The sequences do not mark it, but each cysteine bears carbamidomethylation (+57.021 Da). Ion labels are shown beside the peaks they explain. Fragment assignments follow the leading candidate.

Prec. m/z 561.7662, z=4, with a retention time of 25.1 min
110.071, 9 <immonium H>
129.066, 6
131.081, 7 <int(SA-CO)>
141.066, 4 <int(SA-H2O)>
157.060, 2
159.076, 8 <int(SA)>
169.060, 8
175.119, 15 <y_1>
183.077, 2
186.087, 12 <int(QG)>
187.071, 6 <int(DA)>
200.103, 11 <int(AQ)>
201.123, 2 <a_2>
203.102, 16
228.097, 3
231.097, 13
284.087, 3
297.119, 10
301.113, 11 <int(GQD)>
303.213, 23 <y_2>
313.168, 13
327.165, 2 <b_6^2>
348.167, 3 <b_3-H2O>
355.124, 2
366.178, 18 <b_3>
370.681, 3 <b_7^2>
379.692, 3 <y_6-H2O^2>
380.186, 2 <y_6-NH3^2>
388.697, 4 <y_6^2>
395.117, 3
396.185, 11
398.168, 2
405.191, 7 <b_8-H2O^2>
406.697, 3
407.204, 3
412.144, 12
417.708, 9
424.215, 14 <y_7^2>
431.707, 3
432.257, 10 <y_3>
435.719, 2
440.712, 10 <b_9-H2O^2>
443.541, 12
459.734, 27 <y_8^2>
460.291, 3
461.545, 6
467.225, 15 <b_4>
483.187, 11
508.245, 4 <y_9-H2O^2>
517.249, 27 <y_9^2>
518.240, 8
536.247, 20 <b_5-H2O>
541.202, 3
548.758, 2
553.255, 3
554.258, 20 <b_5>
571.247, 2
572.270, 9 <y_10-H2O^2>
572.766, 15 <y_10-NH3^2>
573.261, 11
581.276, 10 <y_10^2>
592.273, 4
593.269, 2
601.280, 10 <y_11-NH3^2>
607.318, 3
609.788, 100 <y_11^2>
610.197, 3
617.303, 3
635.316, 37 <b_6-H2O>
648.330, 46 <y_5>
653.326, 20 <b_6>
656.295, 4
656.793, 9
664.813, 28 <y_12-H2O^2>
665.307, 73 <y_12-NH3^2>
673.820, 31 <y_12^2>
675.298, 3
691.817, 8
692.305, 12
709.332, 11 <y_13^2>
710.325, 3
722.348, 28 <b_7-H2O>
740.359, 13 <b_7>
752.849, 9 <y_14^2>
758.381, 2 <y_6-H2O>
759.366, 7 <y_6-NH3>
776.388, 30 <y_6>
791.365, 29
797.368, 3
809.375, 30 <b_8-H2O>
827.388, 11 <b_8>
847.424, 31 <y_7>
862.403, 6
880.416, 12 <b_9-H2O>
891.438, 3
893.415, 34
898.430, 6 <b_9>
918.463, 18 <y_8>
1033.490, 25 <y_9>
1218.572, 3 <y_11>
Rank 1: N(deam)LHTSVSSAQGQDAAQSEEKR - firm, 99%
Mods: deamidation on N1
Chemical formula: C89H146N30O38
Calculated mass: 2243.0414 Da
Intensity explained: 74%
Bonds covered: 17 of 20
From protein: Cornulin (CRNN, Q9UBG3)
Species: Homo sapiens
Observed mass: 2243.036 Da
Stretches of unproven order: N1-H3, S17-E18

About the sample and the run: Material from Homo sapiens was analysed. How were the ions fragmented? By HCD.